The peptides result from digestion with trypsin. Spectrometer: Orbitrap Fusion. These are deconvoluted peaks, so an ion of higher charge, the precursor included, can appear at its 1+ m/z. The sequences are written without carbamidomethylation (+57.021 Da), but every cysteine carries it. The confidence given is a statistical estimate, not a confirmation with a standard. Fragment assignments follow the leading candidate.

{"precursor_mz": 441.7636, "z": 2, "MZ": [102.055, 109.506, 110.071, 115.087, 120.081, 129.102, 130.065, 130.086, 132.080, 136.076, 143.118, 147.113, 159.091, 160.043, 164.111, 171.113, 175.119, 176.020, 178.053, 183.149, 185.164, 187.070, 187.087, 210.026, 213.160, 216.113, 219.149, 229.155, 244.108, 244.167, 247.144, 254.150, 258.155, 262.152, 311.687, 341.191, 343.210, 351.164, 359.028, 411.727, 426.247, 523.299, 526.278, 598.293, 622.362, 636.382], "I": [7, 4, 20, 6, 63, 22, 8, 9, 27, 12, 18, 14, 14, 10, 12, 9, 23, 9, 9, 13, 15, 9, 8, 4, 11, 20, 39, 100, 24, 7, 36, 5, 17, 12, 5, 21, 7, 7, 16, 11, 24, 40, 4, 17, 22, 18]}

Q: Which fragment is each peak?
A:
| m/z | ion |
|---|---|
| 120.081 | imm(F) |
| 523.299 | y5 |
| 219.149 | a2 |
| 247.144 | b2 |
| 426.247 | y4 |
| 175.119 | y1 |
| 636.382 | y6 |
| 262.152 | y5++ |

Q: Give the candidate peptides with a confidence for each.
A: FVLPPGPR (confidence 85%)

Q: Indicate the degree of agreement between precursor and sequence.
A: Calculated m/z: 441.7634; error: +0.4 ppm.

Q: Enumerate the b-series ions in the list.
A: b2.